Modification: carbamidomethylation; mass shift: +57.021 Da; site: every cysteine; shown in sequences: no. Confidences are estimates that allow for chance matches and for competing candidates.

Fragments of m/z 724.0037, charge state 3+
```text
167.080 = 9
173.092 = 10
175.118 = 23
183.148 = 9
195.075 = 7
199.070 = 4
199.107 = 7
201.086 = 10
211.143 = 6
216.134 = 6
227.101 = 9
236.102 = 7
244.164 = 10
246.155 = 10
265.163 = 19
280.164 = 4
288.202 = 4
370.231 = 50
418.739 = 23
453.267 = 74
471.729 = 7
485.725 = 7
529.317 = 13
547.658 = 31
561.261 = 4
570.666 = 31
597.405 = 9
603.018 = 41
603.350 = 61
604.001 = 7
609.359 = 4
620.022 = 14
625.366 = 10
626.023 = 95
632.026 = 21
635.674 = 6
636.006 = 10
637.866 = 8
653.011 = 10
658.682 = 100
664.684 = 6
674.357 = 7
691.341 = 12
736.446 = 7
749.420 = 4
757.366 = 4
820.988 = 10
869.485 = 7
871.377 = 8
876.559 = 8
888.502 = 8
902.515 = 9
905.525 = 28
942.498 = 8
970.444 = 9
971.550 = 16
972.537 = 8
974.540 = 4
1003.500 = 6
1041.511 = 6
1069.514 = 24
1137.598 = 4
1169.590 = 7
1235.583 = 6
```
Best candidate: S[Phospho]PS[Phospho]PLRGNVVPS[Phospho]PLPTRR
Probability correct: 0.95
Molecular formula: C84H147N28O33P3
Calculated mass: 2168.9898 Da
Explained intensity: 30%
Explained peaks:
- 167.080: b2-H3PO4
- 175.118: y1
- 265.163: y4(2+)
- 370.231: y6(2+)
- 453.267: y8-H3PO4(2+)
- 485.725: b9-H3PO4(2+)
- 529.317: y4
- 609.359: y11-H3PO4(2+)
- 637.866: y12-H3PO4(2+)
- 691.341: precursor-H3PO4(3+)
- 820.988: y15-H3PO4(2+)
- 871.377: b8-H3PO4
- 905.525: y8-H3PO4
- 970.444: b9-H3PO4
- 1003.500: y8
- 1069.514: b10-H3PO4

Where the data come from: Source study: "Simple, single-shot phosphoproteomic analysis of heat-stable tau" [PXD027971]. The study covers Macaca mulatta and Rattus norvegicus. Cleaved with trypsin. Measurements were performed with Q Exactive as the instrument.